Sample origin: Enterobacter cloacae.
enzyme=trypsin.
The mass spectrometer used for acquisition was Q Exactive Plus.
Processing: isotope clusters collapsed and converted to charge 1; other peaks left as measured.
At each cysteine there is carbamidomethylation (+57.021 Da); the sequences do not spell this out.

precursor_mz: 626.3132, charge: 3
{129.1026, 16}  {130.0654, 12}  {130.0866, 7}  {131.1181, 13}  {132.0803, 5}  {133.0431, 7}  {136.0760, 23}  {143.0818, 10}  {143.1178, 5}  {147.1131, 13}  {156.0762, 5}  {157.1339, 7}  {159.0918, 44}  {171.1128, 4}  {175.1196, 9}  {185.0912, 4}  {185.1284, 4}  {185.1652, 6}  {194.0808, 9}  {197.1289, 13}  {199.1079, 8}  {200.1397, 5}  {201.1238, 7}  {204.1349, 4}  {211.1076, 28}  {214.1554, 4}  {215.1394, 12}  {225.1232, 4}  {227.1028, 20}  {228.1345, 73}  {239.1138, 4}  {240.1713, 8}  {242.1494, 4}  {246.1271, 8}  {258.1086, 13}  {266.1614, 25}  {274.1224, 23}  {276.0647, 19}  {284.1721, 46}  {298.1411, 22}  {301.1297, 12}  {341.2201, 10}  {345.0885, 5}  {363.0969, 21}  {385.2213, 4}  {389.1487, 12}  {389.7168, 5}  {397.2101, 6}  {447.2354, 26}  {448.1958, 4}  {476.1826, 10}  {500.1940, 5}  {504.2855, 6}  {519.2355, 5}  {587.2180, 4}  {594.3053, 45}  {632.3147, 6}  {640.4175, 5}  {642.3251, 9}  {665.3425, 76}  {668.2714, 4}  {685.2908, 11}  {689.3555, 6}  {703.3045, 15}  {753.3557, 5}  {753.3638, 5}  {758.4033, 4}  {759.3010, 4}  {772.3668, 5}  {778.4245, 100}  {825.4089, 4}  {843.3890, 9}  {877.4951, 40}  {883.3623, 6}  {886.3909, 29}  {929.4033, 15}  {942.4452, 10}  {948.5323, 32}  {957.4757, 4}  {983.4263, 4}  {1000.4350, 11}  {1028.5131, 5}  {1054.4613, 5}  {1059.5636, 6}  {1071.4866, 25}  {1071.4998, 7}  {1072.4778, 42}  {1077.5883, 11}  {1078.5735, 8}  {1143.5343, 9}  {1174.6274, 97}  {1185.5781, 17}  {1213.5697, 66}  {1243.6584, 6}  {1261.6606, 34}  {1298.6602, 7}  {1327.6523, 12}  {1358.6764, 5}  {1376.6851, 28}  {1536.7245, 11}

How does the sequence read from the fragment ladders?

Precursor record: m/z 626.3132 | charge 3+ | neutral mass 1875.918 Da.

y series | from C-terminus | start H2O + H+ (19.018):
y1 147.1131: +128.0953 = K
y2 284.1721: +137.0590 = H
y3 447.2354: +163.0633 = Y
y4 594.3053: +147.0699 = F
y5 665.3425: +71.0372 = A
y6 778.4245: +113.0820 = L/I
y7 877.4951: +99.0706 = V
y8 948.5323: +71.0372 = A
y10 1174.6274: +226.0951 = a gap that fits E + P (order open)
y11 1261.6606: +87.0332 = S
y12 1376.6851: +115.0245 = D
y13 1536.7245: +160.0394 = C(+57.02)
Subtract the last y ion from the whole peptide (MH+): 340.20 = an unread stretch

We read the b series from the N-terminus, starting from a proton (1.007):
b2 228.1345: +227.1272 = a gap that fits A + R, or L/I + N, or Q + V (order open)
b3 341.2201: +113.0856 = L/I
b? 703.3045: +362.0844 = an unread stretch
b? 929.4033: +226.0988 = a gap that fits E + P (order open)
b? 1000.4350: +71.0317 = A

Result: (227.1272 Da)LCDS(226.0988 Da)AVLAFYHK, incomplete where a mass is shown. L is written for L/I.

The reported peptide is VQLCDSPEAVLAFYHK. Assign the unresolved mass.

- VQ: calculated 227.127, observed 227.1272
- PE: calculated 226.095, observed 226.0988
Peptide mass: 1875.919 Da (calculated).

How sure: confident, 99%
Peak assignments:
y1-H2O: 129.10
y1-NH3: 130.09
imm. C(cam): 133.04
imm. Y: 136.08
internal-AV-CO: 143.12
y1: 147.11
internal-LA-CO: 157.13
internal-AV: 171.11
internal-SP: 185.09
internal-LA: 185.13
internal-PE-CO: 199.11
a2: 200.14
b2-NH3: 211.11
internal-QL-CO: 214.16
internal-PE: 227.10
b2: 228.13
internal-QL: 242.15
internal-LC-CO: 246.13
y2-H2O: 266.16
internal-LC: 274.12
internal-CD: 276.06
y2: 284.17
internal-PEA: 298.14
internal-YH: 301.13
b3: 341.22
internal-CDS-H2O: 345.09
internal-CDS: 363.10
internal-LCD: 389.15
y6++: 389.72
internal-PEAV: 397.21
y3: 447.24
internal-FYH: 448.20
internal-LCDS: 476.18
internal-AFYH: 519.24
y4: 594.31
y5: 665.34
b6: 703.30
y6: 778.42
y14++: 825.41
y7: 877.50
b8: 929.40
y8: 948.53
b9: 1000.44
y9-H2O: 1059.56
y10: 1174.63
y11-H2O: 1243.66
y11: 1261.66
y12-H2O: 1358.68
y12: 1376.69
y13: 1536.72